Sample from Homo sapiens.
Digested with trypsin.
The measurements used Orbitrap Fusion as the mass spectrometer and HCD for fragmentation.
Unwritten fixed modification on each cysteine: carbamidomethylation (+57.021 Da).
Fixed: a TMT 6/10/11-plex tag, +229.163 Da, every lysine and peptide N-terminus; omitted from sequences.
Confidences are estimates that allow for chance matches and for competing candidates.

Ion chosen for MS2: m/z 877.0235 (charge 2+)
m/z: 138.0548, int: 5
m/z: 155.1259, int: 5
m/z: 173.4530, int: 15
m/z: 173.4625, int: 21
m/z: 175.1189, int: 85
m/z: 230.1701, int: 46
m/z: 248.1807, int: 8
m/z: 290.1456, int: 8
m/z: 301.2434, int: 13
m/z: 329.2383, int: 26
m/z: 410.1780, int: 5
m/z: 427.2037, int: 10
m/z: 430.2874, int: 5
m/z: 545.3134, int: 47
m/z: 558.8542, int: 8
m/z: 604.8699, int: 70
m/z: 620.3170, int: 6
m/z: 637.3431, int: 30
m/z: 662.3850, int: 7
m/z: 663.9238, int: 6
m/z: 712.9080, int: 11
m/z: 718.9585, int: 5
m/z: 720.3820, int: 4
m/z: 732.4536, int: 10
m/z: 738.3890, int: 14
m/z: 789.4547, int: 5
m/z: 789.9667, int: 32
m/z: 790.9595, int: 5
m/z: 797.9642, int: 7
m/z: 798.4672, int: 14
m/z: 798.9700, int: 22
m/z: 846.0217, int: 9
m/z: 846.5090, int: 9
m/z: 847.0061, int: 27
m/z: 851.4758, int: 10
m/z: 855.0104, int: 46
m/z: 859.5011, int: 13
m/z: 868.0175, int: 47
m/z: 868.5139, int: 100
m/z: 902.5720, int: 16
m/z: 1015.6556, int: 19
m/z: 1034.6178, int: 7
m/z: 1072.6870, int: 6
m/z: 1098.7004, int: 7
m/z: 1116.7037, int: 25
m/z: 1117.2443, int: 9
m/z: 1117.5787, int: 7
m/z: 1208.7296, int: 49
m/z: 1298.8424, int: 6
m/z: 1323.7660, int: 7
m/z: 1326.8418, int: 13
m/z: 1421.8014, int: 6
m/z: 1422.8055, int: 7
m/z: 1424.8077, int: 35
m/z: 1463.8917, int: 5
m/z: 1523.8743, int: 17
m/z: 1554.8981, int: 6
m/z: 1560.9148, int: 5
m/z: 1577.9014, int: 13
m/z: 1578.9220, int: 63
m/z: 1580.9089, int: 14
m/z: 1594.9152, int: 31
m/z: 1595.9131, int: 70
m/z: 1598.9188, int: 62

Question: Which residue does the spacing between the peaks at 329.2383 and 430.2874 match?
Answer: For a gap of 101.0491, the match is threonine (T), with residue mass 101.0477.

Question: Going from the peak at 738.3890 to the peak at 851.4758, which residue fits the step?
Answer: Gap: 113.0868 | Match: leucine or isoleucine (L/I) | Residue mass: 113.0841

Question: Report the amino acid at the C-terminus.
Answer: R, that is, arginine.

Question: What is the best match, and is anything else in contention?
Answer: VTDKLTPIHDR
Probability correct: 99%

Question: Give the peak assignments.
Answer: prec-NH3++ at 868.5139 | y1 at 175.1189 | y8++ at 604.8699 | b10 at 1578.9220 | y8 at 1208.7296 | prec-H2O++ at 868.0175 | b3 at 545.3134 | tag ion at 230.1701 | y10 at 1424.8077 | b10++ at 789.9667 | y5 at 637.3431 | b1 at 329.2383 | b6 at 1116.7037 | b5 at 1015.6556 | b4 at 902.5720 | y6 at 738.3890 | a1 at 301.2434 | b8 at 1326.8418 | y10++ at 712.9080 | y7 at 851.4758 | b9++ at 732.4536 | y3 at 427.2037 | b6++ at 558.8542 | y2 at 290.1456 | b6-H2O at 1098.7004 | y9 at 1323.7660 | y9++ at 662.3850 | y5-NH3 at 620.3170 | b8++ at 663.9238 | a8 at 1298.8424 | y3-NH3 at 410.1780 | b9 at 1463.8917 | b2 at 430.2874 | b10-H2O at 1560.9148 | y6-H2O at 720.3820

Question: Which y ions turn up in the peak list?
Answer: y1, y2, y3, y5, y6, y7, y8, y9 and y10.

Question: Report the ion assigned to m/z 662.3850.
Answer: m/z 662.3850: y9++, the last 9 residues (DKLTPIHDR), charge 2+.

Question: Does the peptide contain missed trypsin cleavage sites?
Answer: The chain stayed uncut after K4, which makes 1.

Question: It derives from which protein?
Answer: Proteasome subunit beta type-6 (PSMB6, P28072), residues 64 to 74.